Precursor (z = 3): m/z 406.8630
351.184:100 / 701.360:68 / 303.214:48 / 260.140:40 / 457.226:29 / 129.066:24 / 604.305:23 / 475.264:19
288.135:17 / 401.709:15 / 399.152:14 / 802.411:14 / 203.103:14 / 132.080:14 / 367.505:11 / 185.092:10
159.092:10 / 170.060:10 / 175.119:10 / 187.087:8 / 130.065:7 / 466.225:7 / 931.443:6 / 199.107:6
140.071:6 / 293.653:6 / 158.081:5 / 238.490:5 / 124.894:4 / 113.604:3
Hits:
1. TWETPEGDKR: confident, 99%
Modified residues: none; Formula: C52H79N15O19; Calculated mass: 1217.5677 Da; Precursor error: -0.4 ppm; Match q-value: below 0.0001; From protein: Single-stranded DNA-binding protein (ssb, A0A0D8FW67); Location: 86-95; Organism: Ferrimicrobium acidiphilum; Precursor neutral mass: 1217.567 Da
Peak assignments: 159.092 is W immonium, 175.119 is y1, 199.107 is int TP, 260.140 is a2, 288.135 is b2, 293.653 is y5-H2O++, 303.214 is y2, 351.184 is y6++, 399.152 is int PEGD, 401.709 is y7++, 457.226 is y8-H2O++, 466.225 is y8++, 475.264 is y4, 604.305 is y5, 701.360 is y6, 802.411 is y7, 931.443 is y8

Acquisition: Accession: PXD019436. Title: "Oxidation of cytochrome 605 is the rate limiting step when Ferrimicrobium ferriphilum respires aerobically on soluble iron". Source organism: Ferrimicrobium acidiphilum DSM 19497. The sample: strain: DSM 19497; material: cells. The digest was prepared with trypsin. Precursors were fragmented using HCD; instrument: Orbitrap Fusion.